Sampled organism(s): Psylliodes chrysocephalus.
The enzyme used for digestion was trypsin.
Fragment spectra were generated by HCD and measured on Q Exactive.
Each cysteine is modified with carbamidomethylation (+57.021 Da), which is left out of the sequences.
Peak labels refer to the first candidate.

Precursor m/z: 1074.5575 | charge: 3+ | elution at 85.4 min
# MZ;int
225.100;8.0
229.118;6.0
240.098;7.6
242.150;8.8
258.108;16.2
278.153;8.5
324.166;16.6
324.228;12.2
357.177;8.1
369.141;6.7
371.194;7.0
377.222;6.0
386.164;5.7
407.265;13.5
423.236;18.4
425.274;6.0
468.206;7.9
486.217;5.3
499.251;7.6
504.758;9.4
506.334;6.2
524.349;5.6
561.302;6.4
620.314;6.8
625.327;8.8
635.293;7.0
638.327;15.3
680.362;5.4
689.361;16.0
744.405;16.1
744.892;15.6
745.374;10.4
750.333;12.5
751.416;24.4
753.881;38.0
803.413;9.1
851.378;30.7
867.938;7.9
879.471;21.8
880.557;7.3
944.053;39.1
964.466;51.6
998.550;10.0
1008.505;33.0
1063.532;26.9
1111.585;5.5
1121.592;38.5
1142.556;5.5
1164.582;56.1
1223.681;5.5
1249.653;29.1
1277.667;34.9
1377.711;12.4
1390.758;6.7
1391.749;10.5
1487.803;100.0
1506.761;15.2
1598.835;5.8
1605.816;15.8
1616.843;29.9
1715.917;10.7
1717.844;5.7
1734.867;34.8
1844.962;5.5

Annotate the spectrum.
y(2) 278.153 | y(3) 377.222 | y(6) 750.333 | y(7) 851.378 | y(8) 964.466 | y(9) 1063.532 | y(10) 1164.582 | y(11) 1277.667 | y(12) 1390.758 | y(13) 1487.803 | y(13)^2 744.405 | y(14) 1616.843 | y(15) 1715.917 | y(16) 1844.962 | b(2) 225.100 | b(3) 324.166 | b(4) 423.236 | b(6) 638.327 | b(7) 751.416 | b(8) 879.471 | b(9) 1008.505 | b(9)^2 504.758 | b(10) 1121.592 | b(10)^2 561.302 | b(11) 1249.653 | b(11)^2 625.327 | b(12) 1377.711 | b(12)^2 689.361 | b(13) 1506.761 | b(13)^2 753.881 | b(14) 1605.816 | b(14)^2 803.413 | b(15) 1734.867 | b(15)^2 867.938 | y(14)-H2O 1598.835 | b(6)-H2O 620.314 | b(12)-H2O^2 680.362 | b(13)-NH3^2 745.374 | b(15)-NH3 1717.844 | int(EV) 229.118 | int(QE-H2O) 240.098 | int(QL) 242.150 | int(QE) 258.108 | int(PIL) 324.228 | int(QEV) 357.177 | int(LQE) 371.194 | int(QQE) 386.164 | int(PILT) 425.274 | int(QEVE) 486.217 | int(QLQE) 499.251

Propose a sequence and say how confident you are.
SHVVSQLQELQQEVEPILTVITDEEVMK - 0.99

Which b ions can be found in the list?
b2, b3, b4, b6, b7, b8, b9, b10, b11, b12, b13, b14 and b15.

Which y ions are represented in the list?
y2, y3, y6, y7, y8, y9, y10, y11, y12, y13, y14, y15 and y16.

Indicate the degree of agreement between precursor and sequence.
Against the calculated m/z of 1074.5585, the error is -0.9 ppm.